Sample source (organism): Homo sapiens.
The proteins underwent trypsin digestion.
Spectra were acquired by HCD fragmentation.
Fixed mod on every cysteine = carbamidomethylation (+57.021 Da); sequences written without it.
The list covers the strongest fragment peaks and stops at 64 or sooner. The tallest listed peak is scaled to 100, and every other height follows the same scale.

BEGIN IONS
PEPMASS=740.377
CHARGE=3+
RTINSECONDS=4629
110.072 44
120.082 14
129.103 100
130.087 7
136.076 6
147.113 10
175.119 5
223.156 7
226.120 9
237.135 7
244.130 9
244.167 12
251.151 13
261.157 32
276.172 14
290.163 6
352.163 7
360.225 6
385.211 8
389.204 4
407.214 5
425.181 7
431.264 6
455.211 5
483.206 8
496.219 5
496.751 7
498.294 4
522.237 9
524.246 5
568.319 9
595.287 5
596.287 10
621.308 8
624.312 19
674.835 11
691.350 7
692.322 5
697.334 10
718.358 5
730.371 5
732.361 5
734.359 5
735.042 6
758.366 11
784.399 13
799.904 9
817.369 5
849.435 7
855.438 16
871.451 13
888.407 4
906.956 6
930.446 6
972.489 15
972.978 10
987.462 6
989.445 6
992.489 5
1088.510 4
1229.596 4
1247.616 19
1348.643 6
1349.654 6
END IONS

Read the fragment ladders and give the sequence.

At charge 3+, a precursor m/z of 740.377 gives a neutral mass of 2218.109 Da.

y-ion series, C-terminus onward, starting at 19.018 (water plus a proton):
y1 147.113: +128.095 = K
y2 261.157: +114.044 = N
y3 360.225: +99.068 = V
y4 431.264: +71.039 = A
y5 568.319: +137.055 = H
y7 784.399: +216.080 = a gap, perhaps D + T, or E + S
y8 855.438: +71.039 = A
y9 992.489: +137.051 = H
y? 1247.616: +255.127 = unidentified residues
MH+ - last y ion: 971.50 = unidentified residues

The b ladder begins at 1.007 (a proton) and is read from the N-terminus:
b2 276.172: +275.165 = a gap, perhaps F + K
b3 407.214: +131.042 = M
b4 522.237: +115.023 = D
b5 621.308: +99.071 = V
b6 758.366: +137.058 = H
b7 871.451: +113.085 = L/I
b8 972.489: +101.038 = T

That gives <gap 275.165>MDVHLT<gap 255.127>HA<gap 216.080>HAVNK; these steps do not settle the rest. I and L are not distinguished.

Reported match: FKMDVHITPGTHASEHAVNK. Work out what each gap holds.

275.165: FK, 275.163 by calculation
255.127: PGT, 255.122 by calculation
216.080: SE, 216.075 by calculation
Total: 2218.095 Da calculated, 2218.109 Da from the precursor.

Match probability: 0.99
Marked peaks: 110.072 [H immonium] | 120.082 [F immonium] | 129.103 [y1-H2O] | 130.087 [y1-NH3] | 147.113 [y1] | 223.156 [int HI-CO] | 237.135 [int VH] | 244.130 [y2-NH3] | 251.151 [int HI] | 261.157 [y2] | 276.172 [b2] | 352.163 [int DVH] | 360.225 [y3] | 389.204 [b3-H2O] | 407.214 [b3] | 425.181 [int HASE] | 431.264 [y4] | 483.206 [int MDVH] | 496.751 [y9^2] | 522.237 [b4] | 568.319 [y5] | 621.308 [b5] | 624.312 [y12^2] | 674.835 [y13^2] | 691.350 [y19^3] | 718.358 [b13^2] | 730.371 [a6] | 734.359 [p-H2O^3] | 758.366 [b6] | 784.399 [y7] | 799.904 [y15^2] | 849.435 [y16^2] | 855.438 [y8] | 871.451 [b7] | 906.956 [y17^2] | 930.446 [b17^2] | 972.489 [b8] | 992.489 [y9] | 1229.596 [y12-H2O] | 1247.616 [y12] | 1348.643 [y13] | 1349.654 [y13+i]